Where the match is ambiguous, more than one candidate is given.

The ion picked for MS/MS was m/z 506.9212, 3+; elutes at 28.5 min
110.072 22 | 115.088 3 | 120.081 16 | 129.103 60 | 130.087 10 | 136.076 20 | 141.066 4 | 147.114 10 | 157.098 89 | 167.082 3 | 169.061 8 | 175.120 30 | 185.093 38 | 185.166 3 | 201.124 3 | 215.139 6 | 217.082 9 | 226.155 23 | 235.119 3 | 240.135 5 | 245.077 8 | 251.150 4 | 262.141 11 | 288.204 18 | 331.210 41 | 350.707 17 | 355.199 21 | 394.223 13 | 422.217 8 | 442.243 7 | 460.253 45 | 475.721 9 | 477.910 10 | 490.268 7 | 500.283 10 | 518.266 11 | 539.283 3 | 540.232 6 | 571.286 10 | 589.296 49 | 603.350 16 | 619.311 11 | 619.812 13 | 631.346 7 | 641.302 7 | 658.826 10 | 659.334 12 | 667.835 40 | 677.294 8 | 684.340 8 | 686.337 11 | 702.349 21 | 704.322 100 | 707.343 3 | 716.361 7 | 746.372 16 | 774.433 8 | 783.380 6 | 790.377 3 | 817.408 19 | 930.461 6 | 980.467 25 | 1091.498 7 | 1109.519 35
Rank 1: SPPKEYIDEEGVR
Assignment confidence: 99%
Lower-ranked matches: none in contention
Modified residues: none | Chemical formula: C66H103N17O24 | Calculated mass: 1517.7362 Da | Intensity explained: 70% | Backbone bonds with an ion: 11 of 12 | Source protein: Histone deacetylase complex subunit SAP130 (SAP130, Q9H0E3) | Location: 875-887 | Taxon: Homo sapiens | Precursor neutral mass: 1517.742 Da | Order taken from the database: G11-V12
Identified fragments: 136.076 [imm(Y)] | 157.098 [a(2)] | 167.082 [b(2)-H2O] | 175.120 [y(1)] | 185.093 [b(2)] | 217.082 [int(DE-CO)] | 226.155 [int(PK)] | 245.077 [int(DE)] | 331.210 [y(3)] | 355.199 [int(PKE)] | 442.243 [y(4)-H2O] | 460.253 [y(4)] | 477.910 [y(12)+++] | 518.266 [int(PKEY)] | 539.283 [b(5)] | 571.286 [y(5)-H2O] | 589.296 [y(5)] | 619.311 [y(10)++] | 619.812 [y(10)++ 13C] | 631.346 [int(PKEYI)] | 658.826 [y(11)-H2O++] | 659.334 [y(11)-H2O++ 13C] | 667.835 [y(11)++] | 684.340 [b(6)-H2O] | 702.349 [b(6)] | 704.322 [y(6)] | 716.361 [y(12)++] | 746.372 [int(PKEYID)] | 817.408 [y(7)] | 930.461 [b(8)] | 980.467 [y(8)] | 1091.498 [y(9)-H2O] | 1109.519 [y(9)]

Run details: organism=Homo sapiens. Proteolysis was carried out with trypsin. Which fragmentation method? HCD.